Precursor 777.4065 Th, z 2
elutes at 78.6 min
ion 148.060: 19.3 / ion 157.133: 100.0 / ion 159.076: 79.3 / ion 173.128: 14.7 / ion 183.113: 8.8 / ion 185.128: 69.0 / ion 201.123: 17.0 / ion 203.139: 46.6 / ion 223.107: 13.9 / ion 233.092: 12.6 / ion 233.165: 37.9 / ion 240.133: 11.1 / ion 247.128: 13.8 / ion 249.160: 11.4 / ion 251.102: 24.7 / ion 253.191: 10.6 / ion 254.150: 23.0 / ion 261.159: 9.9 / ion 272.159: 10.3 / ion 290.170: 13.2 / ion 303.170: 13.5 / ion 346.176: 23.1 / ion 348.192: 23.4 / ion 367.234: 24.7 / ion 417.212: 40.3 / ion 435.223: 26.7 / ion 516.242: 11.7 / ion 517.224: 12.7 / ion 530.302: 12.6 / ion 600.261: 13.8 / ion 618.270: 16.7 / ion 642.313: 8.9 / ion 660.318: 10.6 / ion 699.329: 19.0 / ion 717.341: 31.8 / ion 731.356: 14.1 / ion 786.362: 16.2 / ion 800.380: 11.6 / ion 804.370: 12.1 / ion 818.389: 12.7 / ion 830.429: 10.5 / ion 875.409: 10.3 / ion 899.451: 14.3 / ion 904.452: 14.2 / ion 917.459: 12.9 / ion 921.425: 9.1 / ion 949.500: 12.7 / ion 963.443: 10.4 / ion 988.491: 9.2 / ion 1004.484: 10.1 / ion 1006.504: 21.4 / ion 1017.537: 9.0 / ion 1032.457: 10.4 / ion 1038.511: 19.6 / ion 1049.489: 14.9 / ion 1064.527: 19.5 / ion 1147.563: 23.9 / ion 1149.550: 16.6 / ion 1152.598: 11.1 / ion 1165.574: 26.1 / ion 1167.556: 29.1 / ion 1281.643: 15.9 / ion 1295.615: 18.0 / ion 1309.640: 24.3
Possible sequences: {"ALYSLGSKEDTVSAL": "99%"}
Modifications: none | Molecular formula: C68H112N16O25 | Calculated monoisotopic mass: 1552.7985 Da | Matched intensity: 36% | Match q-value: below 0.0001 | From protein: ADP-ribosylhydrolase ARH1 (ADPRH, A0A9L0R9G4) | Order not fixed by the main ion series: A1-L2, G6-E9, A14-L15
Ions assigned: 157.133 -> a2 | 185.128 -> b2 | 203.139 -> y2 | 272.159 -> y3-H2O | 290.170 -> y3 | 348.192 -> b3 | 417.212 -> b4-H2O | 435.223 -> b4 | 530.302 -> b5-H2O | 949.500 -> b9 | 988.491 -> y10-H2O | 1006.504 -> y10 | 1064.527 -> b10 | 1147.563 -> b11-H2O | 1165.574 -> b11

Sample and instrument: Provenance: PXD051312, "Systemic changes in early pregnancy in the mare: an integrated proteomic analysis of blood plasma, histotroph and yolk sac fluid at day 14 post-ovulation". The sample was obtained from Equus caballus. Proteins were subjected to digestion with trypsin. Fragmentation | HCD.